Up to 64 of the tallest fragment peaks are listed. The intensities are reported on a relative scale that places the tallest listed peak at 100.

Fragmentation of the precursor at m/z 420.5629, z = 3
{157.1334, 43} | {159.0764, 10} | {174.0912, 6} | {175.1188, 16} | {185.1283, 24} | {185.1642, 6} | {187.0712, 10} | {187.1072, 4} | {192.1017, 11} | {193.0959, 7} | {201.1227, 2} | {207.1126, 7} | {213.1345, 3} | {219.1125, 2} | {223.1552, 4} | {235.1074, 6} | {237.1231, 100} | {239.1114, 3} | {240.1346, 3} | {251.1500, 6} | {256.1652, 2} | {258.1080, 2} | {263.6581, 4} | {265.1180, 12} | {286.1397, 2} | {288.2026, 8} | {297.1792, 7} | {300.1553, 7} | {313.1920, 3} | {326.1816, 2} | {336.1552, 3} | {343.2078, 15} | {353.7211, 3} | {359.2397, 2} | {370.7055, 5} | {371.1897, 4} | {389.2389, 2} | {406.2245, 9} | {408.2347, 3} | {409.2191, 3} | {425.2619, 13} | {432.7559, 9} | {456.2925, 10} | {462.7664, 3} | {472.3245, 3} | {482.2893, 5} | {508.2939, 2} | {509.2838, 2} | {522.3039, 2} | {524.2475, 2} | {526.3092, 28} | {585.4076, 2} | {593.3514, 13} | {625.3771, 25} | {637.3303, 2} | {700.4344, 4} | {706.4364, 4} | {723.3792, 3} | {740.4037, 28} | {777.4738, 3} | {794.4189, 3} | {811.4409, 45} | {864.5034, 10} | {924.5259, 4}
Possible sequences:
  TYALADVTHLR [99%]
Mods: none | Elemental formula: C56H90N16O17 | Monoisotopic mass: 1258.6670 Da | Cleavages seen: 9 of 10 | From protein: Ribonuclease D (rnd, Q5LRG1) | Protein's organism: Ruegeria pomeroyi | Precursor neutral mass: 1258.667 Da | Order not shown by the fragments: T1-Y2
What each peak is:
{157.1334, 43} = int AL-CO | {159.0764, 10} = int AD-CO | {174.0912, 6} = unassigned | {175.1188, 16} = y1 | {185.1283, 24} = int AL | {185.1642, 6} = unassigned | {187.0712, 10} = int AD | {187.1072, 4} = unassigned | {192.1017, 11} = unassigned | {193.0959, 7} = unassigned | {201.1227, 2} = int VT | {207.1126, 7} = int YA-CO | {213.1345, 3} = y3++ | {219.1125, 2} = unassigned | {223.1552, 4} = int HL-CO | {235.1074, 6} = int YA | {237.1231, 100} = a2 | {239.1114, 3} = int TH | {240.1346, 3} = unassigned | {251.1500, 6} = int HL | {256.1652, 2} = int ALA | {258.1080, 2} = unassigned | {263.6581, 4} = y4++ | {265.1180, 12} = b2 | {286.1397, 2} = int ADV | {288.2026, 8} = y2 | {297.1792, 7} = unassigned | {300.1553, 7} = int LAD | {313.1920, 3} = y5++ | {326.1816, 2} = unassigned | {336.1552, 3} = b3 | {343.2078, 15} = unassigned | {353.7211, 3} = unassigned | {359.2397, 2} = unassigned | {370.7055, 5} = y6++ | {371.1897, 4} = int ALAD | {389.2389, 2} = unassigned | {406.2245, 9} = y7++ | {408.2347, 3} = y3-NH3 | {409.2191, 3} = unassigned | {425.2619, 13} = y3 | {432.7559, 9} = unassigned | {456.2925, 10} = unassigned | {462.7664, 3} = y8++ | {472.3245, 3} = unassigned | {482.2893, 5} = unassigned | {508.2939, 2} = y4-H2O | {509.2838, 2} = y4-NH3 | {522.3039, 2} = unassigned | {524.2475, 2} = unassigned | {526.3092, 28} = y4 | {585.4076, 2} = unassigned | {593.3514, 13} = unassigned | {625.3771, 25} = y5 | {637.3303, 2} = unassigned | {700.4344, 4} = unassigned | {706.4364, 4} = unassigned | {723.3792, 3} = y6-NH3 | {740.4037, 28} = y6 | {777.4738, 3} = unassigned | {794.4189, 3} = y7-NH3 | {811.4409, 45} = y7 | {864.5034, 10} = unassigned | {924.5259, 4} = y8

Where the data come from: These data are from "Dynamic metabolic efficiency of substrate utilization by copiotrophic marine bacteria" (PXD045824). Species in the dataset: Alteromonas macleodii and Ruegeria pomeroyi DSS-3. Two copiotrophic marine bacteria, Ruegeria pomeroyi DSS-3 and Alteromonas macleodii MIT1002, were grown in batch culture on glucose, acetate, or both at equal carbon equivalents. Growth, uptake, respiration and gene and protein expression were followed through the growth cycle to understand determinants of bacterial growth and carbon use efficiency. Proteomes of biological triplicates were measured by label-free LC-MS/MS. Conditions of this sample: strain: DSS-3; material: cells; medium: glucose + acetate. The peptides come from proteins digested with trypsin. Spectra from Orbitrap Fusion.